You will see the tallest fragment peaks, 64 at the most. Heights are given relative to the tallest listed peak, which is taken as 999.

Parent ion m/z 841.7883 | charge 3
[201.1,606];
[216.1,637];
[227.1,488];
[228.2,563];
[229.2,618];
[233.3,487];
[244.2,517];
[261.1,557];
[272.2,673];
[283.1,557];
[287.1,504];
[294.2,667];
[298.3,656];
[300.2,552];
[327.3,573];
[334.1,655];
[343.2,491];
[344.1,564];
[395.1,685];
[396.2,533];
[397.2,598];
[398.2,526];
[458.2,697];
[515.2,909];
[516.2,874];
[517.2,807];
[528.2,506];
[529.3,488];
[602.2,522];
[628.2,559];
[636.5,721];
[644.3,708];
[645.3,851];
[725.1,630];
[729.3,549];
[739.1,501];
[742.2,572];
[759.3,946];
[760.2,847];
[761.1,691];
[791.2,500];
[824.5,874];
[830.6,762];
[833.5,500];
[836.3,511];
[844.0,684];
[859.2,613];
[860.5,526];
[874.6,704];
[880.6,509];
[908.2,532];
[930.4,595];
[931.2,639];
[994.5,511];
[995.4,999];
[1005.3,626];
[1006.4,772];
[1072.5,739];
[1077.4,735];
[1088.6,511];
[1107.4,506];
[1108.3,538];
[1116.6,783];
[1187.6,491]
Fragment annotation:
* 294.2 = y2+
* 395.1 = y3+
* 994.5 = y9+
* 344.1 = b3+
* 458.2 = b4+
* 1088.6 = b10+
* 1187.6 = b11+
Best hit: KNTNFAIIDAVVDKDNVASITFK, 0.90
Formula: C113H183N29O36 | Calculated monoisotopic mass: 2522.3381 Da | Error: +2.0 ppm | Share of listed intensity explained: 10% | Bond coverage: 7 of 22 | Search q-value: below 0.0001 | Precursor neutral mass: 2522.343 Da | Residues the ladder does not order: K1-T3, F5-A10, V12-K14, D15-I20, F22-K23

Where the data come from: organism=Bacillus subtilis subsp. subtilis NCIB 3610 = ATCC 6051 = DSM 10. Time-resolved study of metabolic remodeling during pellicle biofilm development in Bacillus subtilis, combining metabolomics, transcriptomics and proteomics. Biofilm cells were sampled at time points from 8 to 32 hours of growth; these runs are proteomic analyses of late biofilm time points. Sample details: strain: NCIB 3610; material: pellicle biofilm cells; time: 32 h. Proteolysis: trypsin. Fragmentation = HCD. MS2 resolution: low (0.5 m/z tolerance).